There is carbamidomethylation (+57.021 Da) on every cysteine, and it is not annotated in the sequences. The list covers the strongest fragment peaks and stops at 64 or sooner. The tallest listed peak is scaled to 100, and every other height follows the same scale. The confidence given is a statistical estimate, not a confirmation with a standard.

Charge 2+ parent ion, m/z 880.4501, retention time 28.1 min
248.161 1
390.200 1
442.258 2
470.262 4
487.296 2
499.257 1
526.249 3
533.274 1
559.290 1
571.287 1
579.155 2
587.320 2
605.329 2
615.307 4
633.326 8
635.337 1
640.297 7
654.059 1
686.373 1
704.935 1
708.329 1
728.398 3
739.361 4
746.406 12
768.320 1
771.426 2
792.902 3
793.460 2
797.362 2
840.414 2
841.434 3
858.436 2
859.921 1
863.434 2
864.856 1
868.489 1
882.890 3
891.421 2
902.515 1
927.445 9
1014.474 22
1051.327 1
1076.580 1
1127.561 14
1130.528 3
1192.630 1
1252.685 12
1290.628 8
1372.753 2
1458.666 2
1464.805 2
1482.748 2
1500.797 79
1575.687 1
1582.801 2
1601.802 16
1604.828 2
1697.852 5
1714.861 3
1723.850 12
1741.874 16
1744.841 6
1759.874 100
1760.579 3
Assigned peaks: {"248.16": "y2 +TK", "526.25": "y4 +YD", "640.30": "y5 +N", "739.36": "y6 +V", "840.41": "y7 +T", "927.45": "y8 +S", "1014.47": "y9 +S", "1127.56": "y10 +L", "1290.63": "y11 +Y", "1601.80": "y14 +TPL", "470.26": "b5", "633.33": "b6 +Y", "746.41": "b7 +L", "1482.75": "y13-H2O", "792.90": "y14-NH3++", "615.31": "b6-H2O", "728.40": "b7-H2O", "605.33": "a6", "1759.87": "parent", "487.30": "int PLYL"}
Leading candidate: GTTPLYLSSTVNYDTK (confidence 99%)
Calculated mass: 1758.8676 Da; Precursor error: +10.3 ppm; Bonds covered: 10 of 15; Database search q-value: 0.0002; Measured neutral mass: 1758.886 Da; Specificity: one end was not made by the enzyme; Stretches of unproven order: G1-T2, T3-L5, Y13-D14, T15-K16

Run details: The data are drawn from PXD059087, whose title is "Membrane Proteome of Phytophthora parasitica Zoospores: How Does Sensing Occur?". The specimen is from Phytophthora nicotianae. Sample conditions: material: zoospore cell body membrane fraction; time: zoospore stage; medium: V8 liquid medium, then 2% water agar for 7 days, zoospores released in water; extract: membrane-enriched (Mem-PER), SDS-PAGE gel band in-gel tryptic digest. Digestion of the proteins employed trypsin. Mass spectrometer used: timsTOF Pro.